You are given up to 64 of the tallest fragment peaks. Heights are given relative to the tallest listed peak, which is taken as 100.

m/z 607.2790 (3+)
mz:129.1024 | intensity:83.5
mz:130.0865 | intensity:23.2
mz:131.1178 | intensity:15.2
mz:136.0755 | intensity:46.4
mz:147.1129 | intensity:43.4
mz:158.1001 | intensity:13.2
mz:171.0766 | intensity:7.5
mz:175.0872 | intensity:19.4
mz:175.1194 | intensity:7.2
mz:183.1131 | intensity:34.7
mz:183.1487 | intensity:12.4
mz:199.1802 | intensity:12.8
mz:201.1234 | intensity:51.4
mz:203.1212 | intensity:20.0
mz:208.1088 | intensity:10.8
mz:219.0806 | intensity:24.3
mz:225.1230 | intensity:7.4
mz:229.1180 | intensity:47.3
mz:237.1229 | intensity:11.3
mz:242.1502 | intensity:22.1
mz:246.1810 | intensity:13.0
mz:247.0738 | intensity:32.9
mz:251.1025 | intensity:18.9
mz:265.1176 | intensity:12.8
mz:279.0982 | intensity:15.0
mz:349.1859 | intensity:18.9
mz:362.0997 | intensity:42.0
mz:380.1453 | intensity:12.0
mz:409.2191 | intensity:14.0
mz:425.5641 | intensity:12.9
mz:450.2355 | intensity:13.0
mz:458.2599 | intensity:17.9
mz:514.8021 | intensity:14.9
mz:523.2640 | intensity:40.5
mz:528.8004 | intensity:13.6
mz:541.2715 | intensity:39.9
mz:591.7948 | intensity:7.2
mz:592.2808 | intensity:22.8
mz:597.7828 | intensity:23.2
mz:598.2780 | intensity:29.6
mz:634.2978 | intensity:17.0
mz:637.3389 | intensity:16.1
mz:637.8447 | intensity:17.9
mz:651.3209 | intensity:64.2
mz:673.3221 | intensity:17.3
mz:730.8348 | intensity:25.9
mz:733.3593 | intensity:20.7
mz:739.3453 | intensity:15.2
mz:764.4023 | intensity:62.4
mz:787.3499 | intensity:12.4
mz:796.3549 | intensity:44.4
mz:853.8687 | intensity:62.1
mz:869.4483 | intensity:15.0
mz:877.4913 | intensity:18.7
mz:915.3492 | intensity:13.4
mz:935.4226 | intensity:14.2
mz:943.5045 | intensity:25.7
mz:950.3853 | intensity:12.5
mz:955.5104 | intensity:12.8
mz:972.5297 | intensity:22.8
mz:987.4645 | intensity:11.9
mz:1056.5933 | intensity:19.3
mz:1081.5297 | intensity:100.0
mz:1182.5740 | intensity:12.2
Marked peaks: 147.1129: y1, 349.1859: y2, 450.2355: y3, 869.4483: y6, 1081.5297: y8, 541.2715: y8++, 1182.5740: y9, 591.7948: y9++, 673.3221: y10++, 730.8348: y11++, 796.3549: y12++, 853.8687: y13++, 229.1180: b2, 129.1024: y1-H2O, 130.0865: y1-NH3, 787.3499: y12-H2O++, 201.1234: a2, 362.0997: int(DMD), 380.1453: int(DYT), 136.0755: immonium Y
Rank 1: IDMDYTPDKQYTW(+15.99)K
ID confidence: 0.90
Error: +0.9 ppm
Backbone bonds with an ion: 10 of 13
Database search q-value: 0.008
Organism: Nematostella vectensis
Neutral mass: 1818.815 Da
Order not fixed by the main ion series: P7-D8, K9-Y11

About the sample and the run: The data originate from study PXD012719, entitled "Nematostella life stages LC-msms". The analysed material came from Nematostella vectensis. The protease here was trypsin. Instrument: Q Exactive, HCD.